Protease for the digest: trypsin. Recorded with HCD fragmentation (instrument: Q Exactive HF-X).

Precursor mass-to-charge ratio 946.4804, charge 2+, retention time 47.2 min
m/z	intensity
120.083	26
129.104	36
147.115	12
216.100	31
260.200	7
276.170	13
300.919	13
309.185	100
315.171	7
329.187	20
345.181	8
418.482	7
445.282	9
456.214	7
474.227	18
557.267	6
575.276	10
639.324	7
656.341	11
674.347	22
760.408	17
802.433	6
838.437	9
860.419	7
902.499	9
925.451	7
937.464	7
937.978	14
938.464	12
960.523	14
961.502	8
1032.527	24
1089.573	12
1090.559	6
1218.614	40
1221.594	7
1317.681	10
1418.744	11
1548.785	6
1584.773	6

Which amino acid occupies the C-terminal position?
Lysine (K).

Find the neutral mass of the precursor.
Using (m/z − 1.00728) × 2, the mass is 1890.946 Da.

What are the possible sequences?
TDKETVWTEDEINAIK
Match confidence: confident
Runners-up: none in contention

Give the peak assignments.
1218.614 y10; 129.104 y1-18; 1032.527 y9; 674.347 b6; 474.227 b4; 937.978 p-17^2+; 147.115 y1; 1418.744 y12; 656.341 b6-18; 575.276 b5; 1317.681 y11; 838.437 y14^2+; 445.282 y4; 345.181 b3; 937.464 p-18^2+; 260.200 y2; 456.214 b4-18; 860.419 b7; 802.433 y7; 557.267 b5-18